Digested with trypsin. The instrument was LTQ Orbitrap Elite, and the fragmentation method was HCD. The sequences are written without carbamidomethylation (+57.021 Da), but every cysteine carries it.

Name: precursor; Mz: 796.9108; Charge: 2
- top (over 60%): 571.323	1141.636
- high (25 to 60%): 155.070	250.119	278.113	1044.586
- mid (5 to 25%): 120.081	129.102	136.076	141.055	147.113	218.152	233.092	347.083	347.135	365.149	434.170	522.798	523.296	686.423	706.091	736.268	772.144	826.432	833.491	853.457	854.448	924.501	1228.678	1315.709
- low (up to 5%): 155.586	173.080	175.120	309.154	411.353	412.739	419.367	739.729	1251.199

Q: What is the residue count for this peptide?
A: The peptide is 15 residues long.

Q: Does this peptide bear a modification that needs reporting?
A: Modifications to report: none.

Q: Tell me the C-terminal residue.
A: The residue is lysine (K).

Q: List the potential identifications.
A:
  NYSSPPNFGAQLVAK (99%)

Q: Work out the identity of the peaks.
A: 147.113 = y1, 218.152 = y2, 686.423 = y7, 833.491 = y8, 1044.586 = y10, 522.798 = y10 2+, 1141.636 = y11, 571.323 = y11 2+, 1228.678 = y12, 1315.709 = y13, 278.113 = b2, 365.149 = b3, 129.102 = y1-H2O, 347.135 = b3-H2O, 434.170 = b4-H2O, 250.119 = a2, 120.081 = imm F, 136.076 = imm Y

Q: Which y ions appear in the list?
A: y1, y2, y7, y8, y10, y11, y12 and y13.